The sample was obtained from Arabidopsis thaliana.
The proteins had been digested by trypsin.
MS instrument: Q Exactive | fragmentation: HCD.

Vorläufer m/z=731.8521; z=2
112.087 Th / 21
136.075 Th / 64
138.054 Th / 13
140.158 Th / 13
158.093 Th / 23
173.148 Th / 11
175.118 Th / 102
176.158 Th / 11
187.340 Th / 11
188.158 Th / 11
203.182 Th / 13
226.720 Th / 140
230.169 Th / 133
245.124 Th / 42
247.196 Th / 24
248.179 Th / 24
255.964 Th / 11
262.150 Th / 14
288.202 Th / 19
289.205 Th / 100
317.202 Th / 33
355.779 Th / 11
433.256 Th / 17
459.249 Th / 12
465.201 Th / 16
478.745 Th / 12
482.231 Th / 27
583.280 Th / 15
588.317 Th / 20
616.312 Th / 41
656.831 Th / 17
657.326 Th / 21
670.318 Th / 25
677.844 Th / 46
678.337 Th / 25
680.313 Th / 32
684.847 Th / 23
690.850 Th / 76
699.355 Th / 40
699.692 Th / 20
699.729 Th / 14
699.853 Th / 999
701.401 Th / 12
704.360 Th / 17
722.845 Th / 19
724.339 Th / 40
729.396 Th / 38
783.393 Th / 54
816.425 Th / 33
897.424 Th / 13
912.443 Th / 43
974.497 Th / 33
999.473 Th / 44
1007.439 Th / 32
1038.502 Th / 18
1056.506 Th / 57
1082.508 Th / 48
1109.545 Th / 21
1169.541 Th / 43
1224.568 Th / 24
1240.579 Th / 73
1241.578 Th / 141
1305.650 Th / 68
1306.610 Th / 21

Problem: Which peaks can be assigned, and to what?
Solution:
175.118 y1 +R
262.150 y2 +S
482.231 y4 +GY
583.280 y5 +T
670.318 y6 +S
783.393 y7 +L
912.443 y8 +E
999.473 y9 +S
317.202 b1 +[TMT6plex]-S
680.313 b4 +M[Oxidation]SE
1038.502 b8
158.093 y1-NH3
245.124 y2-NH3
465.201 y4-NH3
1082.508 y10-CH4SO
616.312 b4-CH4SO
729.396 b5-CH4SO
816.425 b6-CH4SO
974.497 b8-CH4SO
289.205 a1
699.853 parent-CH4SO 2+
722.845 parent-H2O 2+
112.087 imm(R-NH3)
136.075 imm(Y)
230.169 cleaved tag

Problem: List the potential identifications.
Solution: [TMT6plex]-SM[Oxidation]SELSTGYSR [confident, 99%]

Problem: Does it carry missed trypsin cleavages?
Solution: None present.